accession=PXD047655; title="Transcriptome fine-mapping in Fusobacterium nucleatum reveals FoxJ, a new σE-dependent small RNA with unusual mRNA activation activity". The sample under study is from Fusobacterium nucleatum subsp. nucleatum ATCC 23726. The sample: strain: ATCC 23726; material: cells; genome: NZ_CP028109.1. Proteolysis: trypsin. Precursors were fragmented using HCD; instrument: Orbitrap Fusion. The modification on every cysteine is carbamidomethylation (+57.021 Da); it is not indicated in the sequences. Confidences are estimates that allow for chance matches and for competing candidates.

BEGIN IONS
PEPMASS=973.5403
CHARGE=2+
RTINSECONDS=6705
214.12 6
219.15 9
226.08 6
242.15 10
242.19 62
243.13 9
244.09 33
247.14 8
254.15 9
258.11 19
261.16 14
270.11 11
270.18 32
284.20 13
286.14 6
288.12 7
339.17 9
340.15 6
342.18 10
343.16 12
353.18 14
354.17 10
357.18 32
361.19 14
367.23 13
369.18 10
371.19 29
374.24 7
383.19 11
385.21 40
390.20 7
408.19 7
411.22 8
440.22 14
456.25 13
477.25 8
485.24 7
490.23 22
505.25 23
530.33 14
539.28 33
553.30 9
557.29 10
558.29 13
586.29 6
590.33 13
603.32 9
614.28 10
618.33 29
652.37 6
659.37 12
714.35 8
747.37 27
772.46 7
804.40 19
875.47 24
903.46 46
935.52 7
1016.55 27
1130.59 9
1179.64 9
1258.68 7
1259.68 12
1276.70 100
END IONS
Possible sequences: {"K[Acetyl]VDATIPPFYIEGVINK": "likely", "[Acetyl]-KVDATIPPFYIEGVINK": "unlikely"}
Positional isomers that this scan does not fully resolve.
Protein match: Pyruvate kinase (pyk, D5RFQ4)
Protein positions: 337-353
Species: Fusobacterium nucleatum
Measured neutral mass: 1945.066 Da
Fragment matches for the first candidate:
ion	m/z
y11	1276.70
a2	242.19
b3	385.21
b5-H2O	539.28
b2	270.18
int PPFYI	618.33
int PPFYIE	747.37
int PPFY	505.25
y5	530.33
y2	261.16
b4	456.25
y6	659.37
y11-NH3	1259.68
int DAT-H2O	270.11
b5	557.29
int PPF	342.18
y10	1179.64
y7	772.46
y8	935.52
y3	374.24
int DAT	288.12
int PFY	408.19
y11-H2O	1258.68
b6-H2O	652.37
int VDA	286.14